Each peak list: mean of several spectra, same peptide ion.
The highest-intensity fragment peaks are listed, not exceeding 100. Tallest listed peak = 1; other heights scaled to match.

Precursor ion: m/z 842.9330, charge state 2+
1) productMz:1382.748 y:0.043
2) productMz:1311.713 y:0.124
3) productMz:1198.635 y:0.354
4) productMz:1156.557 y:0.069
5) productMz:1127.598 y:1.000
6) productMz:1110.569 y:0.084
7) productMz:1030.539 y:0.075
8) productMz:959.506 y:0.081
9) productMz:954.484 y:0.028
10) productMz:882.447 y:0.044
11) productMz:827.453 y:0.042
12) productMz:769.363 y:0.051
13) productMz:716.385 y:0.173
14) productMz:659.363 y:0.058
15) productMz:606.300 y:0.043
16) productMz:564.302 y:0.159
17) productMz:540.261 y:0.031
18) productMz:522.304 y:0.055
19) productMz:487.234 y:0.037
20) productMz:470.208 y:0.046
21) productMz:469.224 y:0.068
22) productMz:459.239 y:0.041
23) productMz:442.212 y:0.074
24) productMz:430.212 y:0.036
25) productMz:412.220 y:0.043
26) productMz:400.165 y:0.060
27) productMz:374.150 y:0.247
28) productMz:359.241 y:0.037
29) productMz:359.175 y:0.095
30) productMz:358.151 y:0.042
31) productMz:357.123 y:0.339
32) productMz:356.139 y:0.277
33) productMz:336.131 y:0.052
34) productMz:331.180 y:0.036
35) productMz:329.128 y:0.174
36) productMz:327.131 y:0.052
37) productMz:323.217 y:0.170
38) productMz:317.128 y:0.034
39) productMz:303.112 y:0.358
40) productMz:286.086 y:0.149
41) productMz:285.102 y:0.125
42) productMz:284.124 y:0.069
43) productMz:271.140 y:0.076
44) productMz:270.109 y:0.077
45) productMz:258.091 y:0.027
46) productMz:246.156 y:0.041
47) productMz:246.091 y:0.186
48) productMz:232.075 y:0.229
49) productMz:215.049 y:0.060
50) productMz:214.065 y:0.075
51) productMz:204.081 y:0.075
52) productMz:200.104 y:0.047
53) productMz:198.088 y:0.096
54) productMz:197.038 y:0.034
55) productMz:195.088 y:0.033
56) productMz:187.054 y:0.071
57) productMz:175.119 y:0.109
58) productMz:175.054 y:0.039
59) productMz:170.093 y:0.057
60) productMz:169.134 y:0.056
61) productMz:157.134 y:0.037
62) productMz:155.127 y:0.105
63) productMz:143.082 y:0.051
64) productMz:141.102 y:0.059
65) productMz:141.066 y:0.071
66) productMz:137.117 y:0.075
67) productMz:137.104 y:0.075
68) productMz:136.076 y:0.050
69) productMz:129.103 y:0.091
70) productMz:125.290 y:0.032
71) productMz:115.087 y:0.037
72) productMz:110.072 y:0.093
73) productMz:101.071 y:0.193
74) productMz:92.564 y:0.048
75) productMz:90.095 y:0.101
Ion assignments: 175.119 [y1 +R]; 246.156 [y2 +A]; 359.241 [y3 +L]; 522.304 [y4 +Y]; 659.363 [y5 +H]; 716.385 [y6 +G]; 959.506 [y8 +DK]; 1030.539 [y9 +A]; 1127.598 [y10 +P]; 564.302 [y10++]; 1198.635 [y11 +A]; 1311.713 [y12 +L]; 1382.748 [y13 +A]; 232.075 [b2 +QC]; 303.112 [b3 +A]; 374.150 [b4 +A]; 487.234 [b5 +L]; 827.453 [y7-NH3]; 1110.569 [y10-NH3]; 214.065 [b2-H2O]; 215.049 [b2-NH3]; 285.102 [b3-H2O]; 286.086 [b3-NH3]; 356.139 [b4-H2O]; 357.123 [b4-NH3]; 469.224 [b5-H2O]; 470.208 [b5-NH3]; 540.261 [b6-H2O]; 101.071 [a1]; 204.081 [a2]; 459.239 [a5]; 115.087 [internal AA-CO]; 143.082 [internal AA]; 175.054 [internal CA]; 195.088 [internal GH]; 246.091 [internal CAA]; 284.124 [internal PAD]; 358.151 [internal GHY]; 359.175 [internal CAAL]; 412.220 [internal PADK]; 606.300 [internal PADKGH]; 110.072 [immonium H]; 136.076 [immonium Y]
What it could be:
- QCAALAPADKGHYLAR, 0.99
PTMs: none; Elemental formula: C73H117N23O21S; Theoretical neutral mass: 1683.8515 Da

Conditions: In terms of species, the sample is from Escherichia coli. Peptides were fragmented with HCD.